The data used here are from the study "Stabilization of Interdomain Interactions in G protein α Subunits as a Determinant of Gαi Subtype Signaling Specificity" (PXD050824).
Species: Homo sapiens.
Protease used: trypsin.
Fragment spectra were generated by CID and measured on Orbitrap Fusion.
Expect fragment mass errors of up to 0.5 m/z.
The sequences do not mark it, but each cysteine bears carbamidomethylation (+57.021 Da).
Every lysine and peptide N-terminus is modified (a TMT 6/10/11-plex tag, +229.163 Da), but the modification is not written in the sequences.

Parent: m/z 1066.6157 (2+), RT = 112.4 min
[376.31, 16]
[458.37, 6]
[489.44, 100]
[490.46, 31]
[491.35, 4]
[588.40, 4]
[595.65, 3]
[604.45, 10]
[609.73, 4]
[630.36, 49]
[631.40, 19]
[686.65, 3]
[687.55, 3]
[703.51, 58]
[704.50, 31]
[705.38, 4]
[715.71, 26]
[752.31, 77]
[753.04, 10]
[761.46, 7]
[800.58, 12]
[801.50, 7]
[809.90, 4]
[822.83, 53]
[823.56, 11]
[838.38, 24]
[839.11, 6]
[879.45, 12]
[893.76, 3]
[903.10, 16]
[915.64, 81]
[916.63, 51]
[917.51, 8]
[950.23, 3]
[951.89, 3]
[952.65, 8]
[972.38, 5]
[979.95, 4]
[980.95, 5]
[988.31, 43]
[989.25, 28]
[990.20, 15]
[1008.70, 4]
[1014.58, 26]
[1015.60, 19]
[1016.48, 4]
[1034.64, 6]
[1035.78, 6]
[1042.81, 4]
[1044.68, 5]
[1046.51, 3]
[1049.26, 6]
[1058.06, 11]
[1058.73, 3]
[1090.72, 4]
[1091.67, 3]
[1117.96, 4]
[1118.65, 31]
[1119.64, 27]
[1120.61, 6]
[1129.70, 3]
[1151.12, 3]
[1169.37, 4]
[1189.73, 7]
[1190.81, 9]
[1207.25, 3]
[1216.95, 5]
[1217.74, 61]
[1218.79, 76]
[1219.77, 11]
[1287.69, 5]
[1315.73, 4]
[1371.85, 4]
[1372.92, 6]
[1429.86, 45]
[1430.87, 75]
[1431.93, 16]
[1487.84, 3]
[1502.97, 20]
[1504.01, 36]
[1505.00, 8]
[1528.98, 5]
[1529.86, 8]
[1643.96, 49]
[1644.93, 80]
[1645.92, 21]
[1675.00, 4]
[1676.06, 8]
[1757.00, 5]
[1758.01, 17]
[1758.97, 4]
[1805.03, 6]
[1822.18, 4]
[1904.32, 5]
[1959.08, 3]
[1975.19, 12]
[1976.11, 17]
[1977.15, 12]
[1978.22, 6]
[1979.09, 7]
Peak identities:
mz,ion
376.31,y1+ +K
489.44,y2+ +I
604.45,y3+ +D
703.51,y4+ +V
915.64,y6+ +PD
1014.58,y7+ +V
1371.85,y8+ +K
1502.97,y9+ +M
752.31,y9++
1675.00,y11+ +GD
838.38,y11++
458.37,b2+ +VE
630.36,b4+ +GD
761.46,b5+ +M
1118.65,b6+ +K
1217.74,b7+ +V
1429.86,b9+ +PD
715.71,b9++
1528.98,b10+ +V
1643.96,b11+ +D
822.83,b11++
1757.00,b12+ +I
1090.72,a6+
1189.73,a7+
800.58,y5-H2O+ or y10-H2O++
490.46,y2+ isotope
631.40,b4+ isotope
704.50,y4+ isotope
916.63,y6+ isotope
1015.60,y7+ isotope
1119.64,b6+ isotope
Peptide: VEGDMKVPDVDIK
Probability: 0.99
Other candidates: n/a
Molecular formula: C86[13C]12H165N18[15N]3O28S | Organism: Homo sapiens | Neutral mass: 2131.217 Da